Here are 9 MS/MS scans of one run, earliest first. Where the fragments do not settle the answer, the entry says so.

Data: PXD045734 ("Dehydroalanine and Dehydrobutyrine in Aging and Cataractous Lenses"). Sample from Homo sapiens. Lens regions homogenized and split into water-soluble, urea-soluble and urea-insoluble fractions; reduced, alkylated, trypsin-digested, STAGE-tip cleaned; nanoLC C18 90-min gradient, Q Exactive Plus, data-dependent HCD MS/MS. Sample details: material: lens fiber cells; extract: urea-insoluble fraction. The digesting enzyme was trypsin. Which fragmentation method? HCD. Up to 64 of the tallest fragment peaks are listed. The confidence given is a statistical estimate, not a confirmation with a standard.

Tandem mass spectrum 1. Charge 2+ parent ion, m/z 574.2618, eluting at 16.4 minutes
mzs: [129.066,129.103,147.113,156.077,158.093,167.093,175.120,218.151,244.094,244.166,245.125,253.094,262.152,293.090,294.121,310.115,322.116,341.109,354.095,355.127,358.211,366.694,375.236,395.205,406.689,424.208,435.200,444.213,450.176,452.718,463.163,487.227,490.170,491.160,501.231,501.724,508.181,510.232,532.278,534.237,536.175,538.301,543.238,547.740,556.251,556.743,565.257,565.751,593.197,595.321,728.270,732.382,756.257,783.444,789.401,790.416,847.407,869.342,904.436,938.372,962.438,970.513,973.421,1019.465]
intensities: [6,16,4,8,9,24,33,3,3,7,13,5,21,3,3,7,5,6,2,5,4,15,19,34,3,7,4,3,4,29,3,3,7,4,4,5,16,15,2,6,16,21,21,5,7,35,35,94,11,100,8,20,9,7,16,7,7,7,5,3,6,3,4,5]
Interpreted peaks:
175.120: y1 +R
262.152: y2 +S
375.236: y3 +I
538.301: y4 +Y
595.321: y5 +G
789.401: y6 +H(+57.02)
395.205: y6^2+
904.436: y7 +D
452.718: y7^2+
1019.465: y8 +D
510.232: y8^2+
244.094: b2 +QD
158.093: y1-NH3
245.125: y2-NH3
358.211: y3-NH3
501.231: y8-H2O^2+
501.724: y8-NH3^2+
341.109: b3-H2O
536.175: b4-NH3
593.197: b5-NH3
756.257: b6-NH3
869.342: b7-NH3
565.257: p-H2O^2+
565.751: p-NH3^2+
310.115: internal DH(+57.02)
Peptide: QDDH(+57.02)GYISR [70%]

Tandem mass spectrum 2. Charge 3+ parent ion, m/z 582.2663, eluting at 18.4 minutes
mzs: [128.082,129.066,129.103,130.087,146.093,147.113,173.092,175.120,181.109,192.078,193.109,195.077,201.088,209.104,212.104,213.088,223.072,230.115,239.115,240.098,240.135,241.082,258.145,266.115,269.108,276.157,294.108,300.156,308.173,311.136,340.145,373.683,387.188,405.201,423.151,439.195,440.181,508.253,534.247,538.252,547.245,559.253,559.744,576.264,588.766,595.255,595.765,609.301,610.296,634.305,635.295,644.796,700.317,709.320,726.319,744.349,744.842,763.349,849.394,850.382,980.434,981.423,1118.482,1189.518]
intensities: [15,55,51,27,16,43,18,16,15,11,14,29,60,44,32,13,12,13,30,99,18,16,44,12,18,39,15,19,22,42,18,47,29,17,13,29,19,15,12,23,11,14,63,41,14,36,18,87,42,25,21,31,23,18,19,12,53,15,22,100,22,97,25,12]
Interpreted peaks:
147.113: y1 +K
276.157: y2 +E
405.201: y3 +E
534.247: y4 +Q(+0.98)
635.295: y5 +T
763.349: y6 +Q
850.382: y7 +S
981.423: y8 +M
1118.482: y9 +H
559.744: y9^2+
1189.518: y10 +A
644.796: y11^2+ +V
709.320: y12^2+ +E
744.842: y13^2+ +A
129.103: y1-H2O
130.087: y1-NH3
258.145: y2-H2O
387.188: y3-H2O
700.317: y12-H2O^2+
239.115: b2-H2O
240.098: b2-NH3
311.136: b3-NH3
439.195: b4-H2O
440.181: b4-NH3
609.301: b6-H2O
373.683: b7-H2O^2+
547.245: b10-NH3^2+
726.319: b13-H2O^2+
576.264: p-H2O^3+
173.092: internal AE-CO
181.109: internal AH-CO
201.088: internal AE
209.104: internal AH
212.104: internal QT-H2O
230.115: internal QT
269.108: internal HM
300.156: internal AEV
308.173: internal VAH
340.145: internal AHM
Peptide: QQAEVAHMSQTQ(+0.98)EEK [70%]; alternatively QQAEVAHMSQ(+0.98)TQEEK [30%]
The doubt is over which residue is modified.
Source protein: Phakinin (BFSP2, Q13515) | Species: Homo sapiens

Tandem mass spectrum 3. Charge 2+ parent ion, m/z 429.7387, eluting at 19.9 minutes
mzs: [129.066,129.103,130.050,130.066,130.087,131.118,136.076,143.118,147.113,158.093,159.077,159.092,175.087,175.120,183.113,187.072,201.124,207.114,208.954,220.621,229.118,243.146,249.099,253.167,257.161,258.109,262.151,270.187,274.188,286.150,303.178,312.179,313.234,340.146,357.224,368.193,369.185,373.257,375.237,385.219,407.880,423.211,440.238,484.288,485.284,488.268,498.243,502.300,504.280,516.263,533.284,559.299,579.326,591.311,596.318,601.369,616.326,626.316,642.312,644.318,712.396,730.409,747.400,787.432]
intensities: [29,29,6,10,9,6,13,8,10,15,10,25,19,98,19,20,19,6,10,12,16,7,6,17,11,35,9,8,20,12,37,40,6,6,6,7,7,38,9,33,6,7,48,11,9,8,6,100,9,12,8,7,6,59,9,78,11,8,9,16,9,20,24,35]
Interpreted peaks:
175.120: y1 +R
274.188: y2 +V
373.257: y3 +V
502.300: y4 +E
601.369: y5 +V
730.409: y6 +Q(+0.98)
787.432: y7 +G
129.066: b2 +AG
258.109: b3 +Q(+0.98)
158.093: y1-NH3
257.161: y2-NH3
484.288: y4-H2O
712.396: y6-H2O
385.219: y7-H2O^2+
159.077: internal GQ(+0.98)-CO
187.072: internal GQ(+0.98)
201.124: internal Q(+0.98)V-CO
229.118: internal Q(+0.98)V
Peptide: AGQ(+0.98)VEVVR [99%]
Chemical formula: C36H63N11O13 | Theoretical neutral mass: 857.4607 Da | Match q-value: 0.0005 | Source protein: Ankyrin-2 (ANK2, Q01484) | Species: Homo sapiens

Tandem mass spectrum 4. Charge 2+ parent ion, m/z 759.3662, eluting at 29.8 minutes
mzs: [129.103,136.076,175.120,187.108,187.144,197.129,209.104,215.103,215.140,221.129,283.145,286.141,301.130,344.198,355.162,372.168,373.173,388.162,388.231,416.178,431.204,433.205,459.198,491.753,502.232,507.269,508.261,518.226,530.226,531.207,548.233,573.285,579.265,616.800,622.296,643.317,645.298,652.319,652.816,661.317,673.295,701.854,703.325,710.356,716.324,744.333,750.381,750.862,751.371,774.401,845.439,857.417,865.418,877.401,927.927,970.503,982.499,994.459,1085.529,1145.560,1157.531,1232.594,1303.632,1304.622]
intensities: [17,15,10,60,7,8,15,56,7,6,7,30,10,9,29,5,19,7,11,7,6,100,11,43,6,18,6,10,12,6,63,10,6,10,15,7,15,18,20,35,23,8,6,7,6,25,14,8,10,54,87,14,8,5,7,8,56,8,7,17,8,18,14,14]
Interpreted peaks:
433.205: y3 +REE
548.233: y4 +D
661.317: y5 +L
774.401: y6 +L
845.439: y7 +A
982.499: y8 +H
491.753: y8^2+
1145.560: y9 +Y
573.285: y9^2+
1232.594: y10 +S
616.800: y10^2+
1303.632: y11 +A
652.319: y11^2+
701.854: y12^2+ +V
215.103: b2 +DV
286.141: b3 +A
373.173: b4 +S
673.295: b6 +YH
744.333: b7 +A
857.417: b8 +L
970.503: b9 +L
1085.529: b10 +D
416.178: y3-NH3
530.226: y4-H2O
531.207: y4-NH3
355.162: b4-H2O
518.226: b5-H2O
187.108: a2
645.298: a6
209.104: internal HA
301.130: internal YH
372.168: internal YHA
388.162: internal SYH
459.198: internal ASYH
136.076: immonium Y
652.816: y11^2+ isotope
Peptide: DVASYHALLDREE [99%]
Chemical formula: C65H100N18O24 | Theoretical neutral mass: 1516.7158 Da | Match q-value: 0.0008 | Source protein: Phakinin (BFSP2, Q13515) | Species: Homo sapiens | Termini: one end was not made by the enzyme

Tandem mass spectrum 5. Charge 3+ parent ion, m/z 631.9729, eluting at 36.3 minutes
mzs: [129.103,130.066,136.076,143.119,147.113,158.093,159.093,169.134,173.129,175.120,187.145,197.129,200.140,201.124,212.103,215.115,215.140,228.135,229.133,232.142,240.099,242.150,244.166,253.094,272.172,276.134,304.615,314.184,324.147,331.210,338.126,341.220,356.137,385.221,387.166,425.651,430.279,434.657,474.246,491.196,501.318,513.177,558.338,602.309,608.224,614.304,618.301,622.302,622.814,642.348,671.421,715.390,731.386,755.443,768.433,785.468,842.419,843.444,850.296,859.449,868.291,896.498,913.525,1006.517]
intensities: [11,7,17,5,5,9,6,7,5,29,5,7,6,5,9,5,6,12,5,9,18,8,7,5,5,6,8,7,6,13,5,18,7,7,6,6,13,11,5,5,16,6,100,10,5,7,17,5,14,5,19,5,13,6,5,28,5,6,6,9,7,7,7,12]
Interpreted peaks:
175.120: y1 +R
232.142: y2 +G
331.210: y3 +V
430.279: y4 +V
501.318: y5 +A
558.338: y6 +G
671.421: y7 +L
785.468: y8 +N
913.525: y9 +Q
356.137: b2 +HW(+31.99)
608.224: b4 +HD
304.615: b4^2+
434.657: b6^2+ +ME
491.196: b7^2+ +L
158.093: y1-NH3
215.115: y2-NH3
314.184: y3-NH3
768.433: y8-NH3
896.498: y9-NH3
338.126: b2-H2O
850.296: b6-H2O
425.651: b6-H2O^2+
200.140: internal NL-CO
228.135: internal NL
242.150: internal LQ
253.094: internal HD
341.220: internal LGAV
513.177: internal HDME
159.093: immonium W
Peptide: HW(+31.99)HDMELQNLGAVVGR [85%]
Chemical formula: C81H124N26O25S | Theoretical neutral mass: 1892.8952 Da | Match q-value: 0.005 | Source protein: Phakinin (BFSP2, Q13515) | Species: Homo sapiens

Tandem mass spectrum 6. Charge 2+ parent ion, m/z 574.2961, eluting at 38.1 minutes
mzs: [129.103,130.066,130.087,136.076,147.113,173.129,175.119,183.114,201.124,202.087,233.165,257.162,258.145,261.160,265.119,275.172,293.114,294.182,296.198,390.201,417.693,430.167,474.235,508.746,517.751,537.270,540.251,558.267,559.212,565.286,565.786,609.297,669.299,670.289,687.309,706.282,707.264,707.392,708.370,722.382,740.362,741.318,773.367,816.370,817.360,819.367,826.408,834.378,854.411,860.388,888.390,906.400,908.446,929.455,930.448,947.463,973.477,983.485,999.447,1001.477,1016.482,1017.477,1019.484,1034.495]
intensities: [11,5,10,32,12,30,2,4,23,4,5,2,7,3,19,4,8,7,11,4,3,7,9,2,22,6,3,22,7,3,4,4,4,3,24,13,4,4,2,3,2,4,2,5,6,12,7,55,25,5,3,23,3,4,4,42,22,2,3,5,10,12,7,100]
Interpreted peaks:
147.113: y1 +K
294.182: y2 +F
687.309: y6
834.378: y7 +F
417.693: y7^2+
947.463: y8 +L
474.235: y8^2+
1034.495: y9 +S
517.751: y9^2+
201.124: b2 +IS
740.362: b7
854.411: b8 +N
1001.477: b9 +F
129.103: y1-H2O
130.087: y1-NH3
669.299: y6-H2O
670.289: y6-NH3
816.370: y7-H2O
817.360: y7-NH3
929.455: y8-H2O
1016.482: y9-H2O
1017.477: y9-NH3
508.746: y9-H2O^2+
183.114: b2-H2O
296.198: b3-H2O
173.129: a2
826.408: a8
973.477: a9
565.286: p-H2O^2+
565.786: p-NH3^2+
233.165: internal LF-CO
261.160: internal LF
Peptide: ISLFEGANFK + a sodium ion in place of a proton (+21.982 Da) (site open) [90%]
Source protein: Beta-crystallin B1 (CRYBB1, P53674) | Species: Homo sapiens

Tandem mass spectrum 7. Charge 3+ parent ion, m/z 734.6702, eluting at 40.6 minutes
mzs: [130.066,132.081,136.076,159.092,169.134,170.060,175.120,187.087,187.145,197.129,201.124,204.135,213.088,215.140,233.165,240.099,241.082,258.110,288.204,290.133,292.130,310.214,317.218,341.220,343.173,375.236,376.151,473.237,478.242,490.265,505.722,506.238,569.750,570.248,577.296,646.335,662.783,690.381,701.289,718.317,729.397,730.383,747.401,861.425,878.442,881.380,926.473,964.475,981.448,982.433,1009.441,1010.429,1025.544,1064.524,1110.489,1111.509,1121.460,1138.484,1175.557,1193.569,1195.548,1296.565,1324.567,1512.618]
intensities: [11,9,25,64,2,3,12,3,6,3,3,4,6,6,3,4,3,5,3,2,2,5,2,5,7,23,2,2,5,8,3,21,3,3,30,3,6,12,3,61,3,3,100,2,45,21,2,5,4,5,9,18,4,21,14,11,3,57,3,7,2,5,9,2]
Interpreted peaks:
175.120: y1 +R
288.204: y2 +I
375.236: y3 +S
490.265: y4 +D
577.296: y5 +S
690.381: y6 +L
747.401: y7 +G
878.442: y8 +M
1064.524: y9 +W
1193.569: y10 +Q(+0.98)
343.173: b3 +RGE
506.238: b4 +Y
718.317: b6 +PD
881.380: b7 +Y
1009.441: b8 +Q
1138.484: b9 +Q(+0.98)
569.750: b9^2+
1324.567: b10 +W
662.783: b10^2+
1512.618: b12 +MG
473.237: y4-NH3
729.397: y7-H2O
730.383: y7-NH3
1175.557: y10-H2O
701.289: b6-NH3
1121.460: b9-NH3
478.242: a4
981.448: a8
1110.489: a9
1296.565: a10
201.124: internal LS
213.088: internal PD
258.110: internal QQ(+0.98)
292.130: internal YQ
376.151: internal YPD
136.076: immonium Y
159.092: immonium W
570.248: b9^2+ isotope
Peptide: RGEYPDYQQ(+0.98)WMGLSDSIR [80%]; alternatively RGEYPDYQ(+0.98)QWMGLSDSIR [15%]
The doubt is over which residue is modified.

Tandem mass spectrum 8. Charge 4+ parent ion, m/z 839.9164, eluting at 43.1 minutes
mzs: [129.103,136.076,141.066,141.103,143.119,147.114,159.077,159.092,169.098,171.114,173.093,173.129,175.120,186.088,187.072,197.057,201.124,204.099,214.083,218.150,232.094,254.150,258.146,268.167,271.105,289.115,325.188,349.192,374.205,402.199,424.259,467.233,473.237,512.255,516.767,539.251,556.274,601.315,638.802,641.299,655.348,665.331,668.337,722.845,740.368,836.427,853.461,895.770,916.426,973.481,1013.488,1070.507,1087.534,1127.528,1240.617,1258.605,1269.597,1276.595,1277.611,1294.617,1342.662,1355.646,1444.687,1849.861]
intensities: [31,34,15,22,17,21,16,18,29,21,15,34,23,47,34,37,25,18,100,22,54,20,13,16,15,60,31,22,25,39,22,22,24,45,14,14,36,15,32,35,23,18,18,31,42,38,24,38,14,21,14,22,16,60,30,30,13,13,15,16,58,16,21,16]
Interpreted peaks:
147.114: y1 +K
218.150: y2 +A
349.192: y3 +M
512.255: y4 +Y
641.299: y5 +E
740.368: y6 +V
853.461: y7 +L
1013.488: y8 +C(+57.02)
1070.507: y9 +G
1127.528: y10 +G
1240.617: y11 +L
1355.646: y12 +D
1258.605: y23^2+
1342.662: y25^2+ +PA
232.094: b2 +(+57.02)-SS
289.115: b3 +G
402.199: b4 +L
473.237: b5 +A
129.103: y1-H2O
201.124: y2-NH3
836.427: y7-NH3
916.426: y17-NH3^2+
214.083: b2-H2O
271.105: b3-H2O
556.274: b6-H2O
655.348: b7-H2O
204.099: a2
374.205: a4
141.103: internal PA-CO
143.119: internal GL-CO
169.098: internal PA
171.114: internal GL
173.093: internal AT
258.146: internal SGL
268.167: internal VPA
668.337: internal PGLERD
136.076: immonium Y
Peptide: (+57.02)-SSGLATVPAPGLERDHGAVEDLGGC(+57.02)LVEYMAK [75%]

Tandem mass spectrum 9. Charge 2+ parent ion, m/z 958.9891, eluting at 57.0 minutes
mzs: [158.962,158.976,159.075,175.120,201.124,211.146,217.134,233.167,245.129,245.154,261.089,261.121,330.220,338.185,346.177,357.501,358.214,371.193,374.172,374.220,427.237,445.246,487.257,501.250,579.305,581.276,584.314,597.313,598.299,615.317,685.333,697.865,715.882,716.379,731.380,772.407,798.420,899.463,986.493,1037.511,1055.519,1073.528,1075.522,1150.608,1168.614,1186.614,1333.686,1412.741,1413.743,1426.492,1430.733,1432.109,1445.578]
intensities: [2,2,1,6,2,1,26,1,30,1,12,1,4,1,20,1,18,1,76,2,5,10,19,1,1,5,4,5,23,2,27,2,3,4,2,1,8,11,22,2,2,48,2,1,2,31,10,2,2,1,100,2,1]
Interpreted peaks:
175.120: y1 +R
487.257: y5
731.380: y7 +R(+0.98)S
899.463: y9 +PA
986.493: y10 +S
1073.528: y11 +S
201.124: b2 +SL
1186.614: b13
1430.733: b15 +R(+0.98)S
1055.519: y11-H2O
1168.614: y12-H2O
159.075: internal SA
211.146: internal PL
Peptide: SLSSSATPLSSPAR(+0.98)SGPSAR [40%]